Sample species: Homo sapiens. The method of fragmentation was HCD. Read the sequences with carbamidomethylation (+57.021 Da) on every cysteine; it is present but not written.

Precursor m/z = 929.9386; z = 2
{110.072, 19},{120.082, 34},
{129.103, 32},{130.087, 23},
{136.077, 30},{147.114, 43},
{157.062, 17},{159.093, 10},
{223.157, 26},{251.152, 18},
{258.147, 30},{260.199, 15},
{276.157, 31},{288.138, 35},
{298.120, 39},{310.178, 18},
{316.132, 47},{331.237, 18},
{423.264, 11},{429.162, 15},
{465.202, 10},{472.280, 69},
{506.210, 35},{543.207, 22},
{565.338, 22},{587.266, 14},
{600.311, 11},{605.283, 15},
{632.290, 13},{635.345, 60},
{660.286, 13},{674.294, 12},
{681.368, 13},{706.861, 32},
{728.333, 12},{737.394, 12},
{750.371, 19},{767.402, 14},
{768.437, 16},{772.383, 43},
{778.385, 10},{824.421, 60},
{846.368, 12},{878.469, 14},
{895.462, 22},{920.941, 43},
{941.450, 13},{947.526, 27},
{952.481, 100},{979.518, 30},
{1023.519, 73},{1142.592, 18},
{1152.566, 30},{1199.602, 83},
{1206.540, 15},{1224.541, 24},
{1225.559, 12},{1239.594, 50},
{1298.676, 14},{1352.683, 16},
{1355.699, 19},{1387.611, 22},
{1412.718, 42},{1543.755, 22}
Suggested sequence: EWMGGVGYTKDYPVEK (almost certain, 99%)
Mods: none | Molecular formula: C85H123N19O26S | Bonds covered: 13 of 15 | Protein match: Short/branched chain specific acyl-CoA dehydrogenase, mitochondrial (ACADSB, P45954) | Precursor neutral mass: 1857.863 Da
Matched peaks: 1199.602 [y10], 472.280 [y4], 635.345 [y5], 316.132 [b2], 920.941 [prec-H2O++], 772.383 [y14++], 147.114 [y1], 1412.718 [y13], 298.120 [b2-H2O], 288.138 [a2], 129.103 [y1-H2O], 706.861 [y13++], 276.157 [y2], 136.077 [Imm-Y], 258.147 [y2-H2O], 979.518 [y8], 1224.541 [b11], 130.087 [y1-NH3], 543.207 [b5-H2O], 1543.755 [y14], 1387.611 [b12], 750.371 [y6], 1355.699 [y12], 1142.592 [y9], 429.162 [b3-H2O], 1206.540 [b11-H2O], 1298.676 [y11], 878.469 [y7], 660.286 [b6], 632.290 [a6], 600.311 [y10++], 159.093 [Imm-W]